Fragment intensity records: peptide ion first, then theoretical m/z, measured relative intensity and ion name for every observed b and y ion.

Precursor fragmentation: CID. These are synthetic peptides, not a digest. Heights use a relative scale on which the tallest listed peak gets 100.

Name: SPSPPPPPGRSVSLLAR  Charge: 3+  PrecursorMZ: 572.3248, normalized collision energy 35
<peaks>
175.119 = 1 (y_1)
185.092 = 8 (b_2)
246.156 = 1 (y_2)
272.124 = 5 (b_3)
280.182 = 1 (y_5++)
359.240 = 2 (y_3)
369.177 = 2 (b_4)
373.232 = 1 (y_7++)
451.283 = 1 (y_8++)
466.230 = 1 (b_5)
472.324 = 2 (y_4)
479.793 = 1 (y_9++)
485.759 = 1 (b_10++)
528.320 = 1 (y_10++)
529.275 = 1 (b_11++)
559.356 = 3 (y_5)
563.282 = 4 (b_6)
576.846 = 1 (y_11++)
578.809 = 1 (b_12++)
622.325 = 1 (b_13++)
625.372 = 35 (y_12++)
658.425 = 1 (y_6)
660.335 = 1 (b_7)
673.899 = 100 (y_13++)
678.867 = 10 (b_14++)
722.425 = 59 (y_14++)
745.457 = 1 (y_7)
757.388 = 3 (b_8)
765.941 = 54 (y_15++)
814.409 = 1 (b_9)
814.468 = 1 (y_16++)
901.558 = 1 (y_8)
958.579 = 1 (y_9)
970.510 = 1 (b_10)
1057.542 = 1 (b_11)
1156.611 = 1 (b_12)
1356.727 = 1 (b_14)
</peaks>

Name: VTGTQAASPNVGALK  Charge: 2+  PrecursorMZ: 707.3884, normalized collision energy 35
<peaks>
201.123 = 1 (b_2)
258.145 = 1 (b_3)
260.197 = 5 (y_2)
331.234 = 2 (y_3)
359.193 = 3 (b_4)
388.255 = 16 (y_4)
393.229 = 1 (y_8++)
464.267 = 1 (y_10++)
487.251 = 13 (b_5)
487.324 = 13 (y_5)
528.296 = 3 (y_11++)
558.288 = 10 (b_6)
578.820 = 3 (y_12++)
601.367 = 4 (y_6)
607.330 = 7 (y_13++)
629.325 = 14 (b_7)
657.854 = 8 (y_14++)
698.420 = 100 (y_7)
716.357 = 2 (b_8)
785.452 = 56 (y_8)
813.410 = 1 (b_9)
856.489 = 47 (y_9)
927.453 = 37 (b_10)
927.526 = 37 (y_10)
1026.521 = 10 (b_11)
1055.584 = 10 (y_11)
1083.543 = 1 (b_12)
1154.580 = 7 (b_13)
1156.632 = 3 (y_12)
1213.654 = 3 (y_13)
1267.664 = 7 (b_14)
</peaks>

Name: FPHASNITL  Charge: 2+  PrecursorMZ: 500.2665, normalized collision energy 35
<peaks>
227.116 = 1 (b_4++)
233.150 = 43 (y_2)
245.128 = 1 (b_2)
346.234 = 2 (y_3)
378.206 = 2 (y_7++)
382.187 = 2 (b_3)
384.195 = 5 (b_7++)
426.732 = 6 (y_8++)
434.719 = 100 (b_8++)
453.224 = 2 (b_4)
460.277 = 2 (y_4)
540.257 = 2 (b_5)
547.309 = 1 (y_5)
618.346 = 1 (y_6)
654.299 = 4 (b_6)
755.405 = 6 (y_7)
767.383 = 75 (b_7)
852.457 = 1 (y_8)
868.431 = 35 (b_8)
</peaks>

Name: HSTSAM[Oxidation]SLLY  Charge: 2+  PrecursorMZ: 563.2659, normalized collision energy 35
<peaks>
182.081 = 5 (y_1)
225.098 = 1 (b_2)
295.165 = 10 (y_2)
316.129 = 1 (b_6++)
326.146 = 1 (b_3)
359.645 = 1 (b_7++)
408.249 = 1 (y_3)
413.178 = 1 (b_4)
416.187 = 24 (b_8++)
472.729 = 100 (b_9++)
484.215 = 1 (b_5)
495.281 = 2 (y_4)
631.250 = 2 (b_6)
642.317 = 1 (y_5)
713.354 = 1 (y_6)
718.282 = 1 (b_7)
800.386 = 1 (y_7)
831.367 = 26 (b_8)
901.434 = 1 (y_8)
944.451 = 17 (b_9)
988.466 = 1 (y_9)
</peaks>

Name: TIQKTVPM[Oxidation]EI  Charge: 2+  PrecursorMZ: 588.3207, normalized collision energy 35
<peaks>
215.139 = 6 (b_2)
261.145 = 2 (y_2)
336.208 = 1 (b_6++)
343.198 = 5 (b_3)
408.180 = 2 (y_3)
417.225 = 1 (y_7++)
458.252 = 3 (b_8++)
471.293 = 5 (b_4)
481.255 = 22 (y_8++)
505.233 = 100 (y_4)
522.773 = 30 (b_9++)
537.797 = 5 (y_9++)
572.340 = 8 (b_5)
604.301 = 8 (y_5)
671.409 = 81 (b_6)
705.349 = 3 (y_6)
768.461 = 3 (b_7)
833.444 = 9 (y_7)
915.497 = 7 (b_8)
961.502 = 31 (y_8)
1044.539 = 1 (b_9)
1074.586 = 1 (y_9)
</peaks>

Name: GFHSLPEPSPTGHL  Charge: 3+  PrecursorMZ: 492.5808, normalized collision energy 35
<peaks>
171.582 = 1 (b_3++)
205.097 = 1 (b_2)
214.119 = 1 (y_4++)
215.098 = 1 (b_4++)
262.645 = 16 (y_5++)
269.161 = 1 (y_2)
271.640 = 1 (b_5++)
306.161 = 4 (y_6++)
320.166 = 4 (b_6++)
326.182 = 1 (y_3)
342.156 = 2 (b_3)
354.687 = 100 (y_7++)
384.687 = 47 (b_7++)
419.209 = 16 (y_8++)
427.230 = 2 (y_4)
429.188 = 1 (b_4)
433.214 = 10 (b_8++)
467.735 = 14 (y_9++)
476.730 = 32 (b_9++)
524.277 = 38 (y_10++)
524.283 = 38 (y_5)
525.256 = 9 (b_10++)
542.272 = 9 (b_5)
567.793 = 1 (y_11++)
575.780 = 1 (b_11++)
604.291 = 1 (b_12++)
611.315 = 5 (y_6)
636.323 = 1 (y_12++)
639.325 = 1 (b_6)
672.820 = 2 (b_13++)
708.367 = 25 (y_7)
768.367 = 63 (b_7)
837.410 = 1 (y_8)
865.420 = 1 (b_8)
934.463 = 1 (y_9)
952.452 = 7 (b_9)
1134.579 = 1 (y_11)
</peaks>

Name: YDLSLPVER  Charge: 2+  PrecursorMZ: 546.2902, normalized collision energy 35
<peaks>
175.119 = 1 (y_1)
250.645 = 1 (y_4++)
279.098 = 24 (b_2)
304.162 = 1 (y_2)
392.182 = 15 (b_3)
403.230 = 1 (y_3)
464.759 = 1 (y_8++)
479.214 = 13 (b_4)
500.283 = 100 (y_4)
592.298 = 36 (b_5)
613.367 = 38 (y_5)
689.350 = 1 (b_6)
700.399 = 51 (y_6)
788.419 = 1 (b_7)
813.483 = 42 (y_7)
917.461 = 1 (b_8)
928.510 = 3 (y_8)
</peaks>

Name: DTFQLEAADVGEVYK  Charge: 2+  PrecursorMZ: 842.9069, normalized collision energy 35
<peaks>
310.176 = 13 (y_2)
364.150 = 2 (b_3)
405.206 = 1 (y_7++)
409.245 = 14 (y_3)
476.243 = 1 (y_9++)
492.209 = 13 (b_4)
538.287 = 34 (y_4)
540.764 = 1 (y_10++)
595.309 = 77 (y_5)
597.306 = 1 (y_11++)
605.293 = 33 (b_5)
661.335 = 7 (y_12++)
694.377 = 31 (y_6)
734.336 = 57 (b_6)
734.870 = 57 (y_13++)
785.393 = 2 (y_14++)
805.373 = 45 (b_7)
809.404 = 83 (y_7)
876.410 = 53 (b_8)
880.441 = 80 (y_8)
951.478 = 93 (y_9)
991.437 = 19 (b_9)
1080.521 = 100 (y_10)
1090.505 = 57 (b_10)
1147.527 = 35 (b_11)
1193.605 = 48 (y_11)
1276.569 = 17 (b_12)
1321.663 = 13 (y_12)
1375.638 = 22 (b_13)
1468.732 = 1 (y_13)
1538.701 = 18 (b_14)
</peaks>

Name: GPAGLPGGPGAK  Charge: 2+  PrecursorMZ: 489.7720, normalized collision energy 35
<peaks>
147.113 = 1 (y_1)
155.081 = 2 (b_2)
218.150 = 1 (y_2)
226.119 = 4 (b_3)
243.637 = 1 (y_6++)
275.171 = 1 (y_3)
283.140 = 2 (b_4)
292.164 = 1 (y_7++)
348.706 = 1 (y_8++)
372.224 = 1 (y_4)
377.216 = 1 (y_9++)
396.224 = 53 (b_5)
412.735 = 1 (y_10++)
429.246 = 1 (y_5)
461.261 = 3 (y_11++)
486.267 = 1 (y_6)
493.277 = 1 (b_6)
550.298 = 1 (b_7)
583.320 = 100 (y_7)
607.320 = 1 (b_8)
696.404 = 5 (y_8)
704.373 = 1 (b_9)
753.425 = 12 (y_9)
761.394 = 1 (b_10)
824.462 = 7 (y_10)
832.431 = 1 (b_11)
</peaks>